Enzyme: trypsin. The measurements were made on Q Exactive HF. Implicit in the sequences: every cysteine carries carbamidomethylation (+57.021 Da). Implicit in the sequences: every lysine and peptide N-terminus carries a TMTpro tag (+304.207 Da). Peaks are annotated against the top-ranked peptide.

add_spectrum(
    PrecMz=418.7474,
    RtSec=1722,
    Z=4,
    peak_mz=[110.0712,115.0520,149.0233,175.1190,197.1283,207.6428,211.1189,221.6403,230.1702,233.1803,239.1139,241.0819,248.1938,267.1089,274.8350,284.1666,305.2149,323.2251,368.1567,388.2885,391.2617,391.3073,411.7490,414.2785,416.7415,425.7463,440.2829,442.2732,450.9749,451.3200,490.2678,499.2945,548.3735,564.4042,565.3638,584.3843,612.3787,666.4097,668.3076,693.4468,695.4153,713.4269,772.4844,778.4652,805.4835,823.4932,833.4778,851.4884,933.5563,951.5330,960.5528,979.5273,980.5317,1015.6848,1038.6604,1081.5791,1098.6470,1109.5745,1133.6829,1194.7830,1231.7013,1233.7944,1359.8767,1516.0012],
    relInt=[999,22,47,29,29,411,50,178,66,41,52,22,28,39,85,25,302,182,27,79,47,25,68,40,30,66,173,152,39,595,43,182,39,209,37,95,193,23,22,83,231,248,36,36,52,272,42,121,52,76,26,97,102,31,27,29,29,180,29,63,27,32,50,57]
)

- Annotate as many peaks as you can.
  [(451.3200, "y1"), (564.4042, "y2"), (693.4468, "y3"), (411.7490, "y4++"), (442.2732, "b1"), (221.6403, "b1++"), (499.2945, "b2"), (612.3787, "b3"), (713.4269, "b4"), (425.7463, "b5++"), (284.1666, "b5+++"), (979.5273, "b6"), (490.2678, "b6++"), (695.4153, "b4-H2O"), (416.7415, "b5-H2O++"), (414.2785, "a1"), (584.3843, "a3"), (951.5330, "a6"), (211.1189, "int(TH-CO)"), (239.1139, "int(TH)"), (267.1089, "int(HE)"), (368.1567, "int(THE)"), (110.0712, "imm(H)"), (305.2149, "tag ion"), (980.5317, "b6 isotope")]

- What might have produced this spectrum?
  HGLTHEELK, 99%